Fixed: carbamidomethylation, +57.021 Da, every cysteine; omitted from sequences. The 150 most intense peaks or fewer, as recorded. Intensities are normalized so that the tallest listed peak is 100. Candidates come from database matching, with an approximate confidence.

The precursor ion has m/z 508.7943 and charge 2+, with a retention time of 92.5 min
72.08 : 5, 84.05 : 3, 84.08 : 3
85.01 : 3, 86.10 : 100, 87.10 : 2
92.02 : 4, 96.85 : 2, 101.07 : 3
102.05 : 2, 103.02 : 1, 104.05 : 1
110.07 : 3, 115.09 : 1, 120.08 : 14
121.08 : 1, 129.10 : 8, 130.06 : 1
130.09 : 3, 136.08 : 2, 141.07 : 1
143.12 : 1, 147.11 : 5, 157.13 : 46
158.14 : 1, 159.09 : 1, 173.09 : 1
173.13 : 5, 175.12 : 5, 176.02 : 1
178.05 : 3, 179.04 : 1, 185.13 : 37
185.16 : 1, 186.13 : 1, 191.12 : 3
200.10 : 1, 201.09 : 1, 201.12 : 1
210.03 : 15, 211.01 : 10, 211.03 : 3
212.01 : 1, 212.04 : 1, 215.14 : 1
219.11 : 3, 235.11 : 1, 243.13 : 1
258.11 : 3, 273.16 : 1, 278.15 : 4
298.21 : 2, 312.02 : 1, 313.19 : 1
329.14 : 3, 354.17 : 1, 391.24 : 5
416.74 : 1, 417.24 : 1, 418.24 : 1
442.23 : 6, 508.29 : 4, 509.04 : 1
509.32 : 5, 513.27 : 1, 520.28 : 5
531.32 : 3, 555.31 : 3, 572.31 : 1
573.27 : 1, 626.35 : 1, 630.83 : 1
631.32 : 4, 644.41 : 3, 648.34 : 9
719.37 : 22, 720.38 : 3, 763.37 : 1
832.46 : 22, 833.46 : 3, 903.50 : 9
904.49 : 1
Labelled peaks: 147.11 y1+, 278.15 y2+, 391.24 y3+, 520.28 y4+, 648.34 y5+, 719.37 y6+, 832.46 y7+, 416.74 y7++, 903.50 y8+, 185.13 b2+, 298.21 b3+, 626.35 b6+, 129.10 y1-H2O+, 130.09 y1-NH3+, 631.32 y5-NH3+, 157.13 a2+, 200.10 int(AQ), 215.14 int(EL-CO), 243.13 int(EL), 258.11 int(QE), 313.19 int(LAQ), 329.14 int(AQE), 442.23 int(LAQE), 84.05 imm E-H2O, 84.08 imm K-NH3, 86.10 imm L/I, 101.07 imm Q, 102.05 imm E, 104.05 imm M, 87.10 imm L/I M+1, 158.14 a2+ M+1, 186.13 b2+ M+1, 417.24 y7++ M+1, 720.38 y6+ M+1, 833.46 y7+ M+1
Sequences that fit:
#1 LALAQELMK (confidence 0.99)
Elemental formula: C45H81N11O13S
Monoisotopic mass: 1015.5736 Da
Mass error: +0.4 ppm
Bonds covered: 8 of 8
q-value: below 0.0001
From protein: Periplasmic tail-specific protease (prc, Q9HYY3)
Position in protein: 606-614
Organism: Pseudomonas aeruginosa
Observed mass: 1015.574 Da
Order not fixed by the main ion series: none

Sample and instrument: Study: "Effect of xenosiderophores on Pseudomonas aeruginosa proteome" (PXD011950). The sample material stems from Pseudomonas aeruginosa PAO1. Sample conditions: strain: PAO1; material: cell lysate; medium: iron-starvation medium. Protease: trypsin. MS instrument: Q Exactive.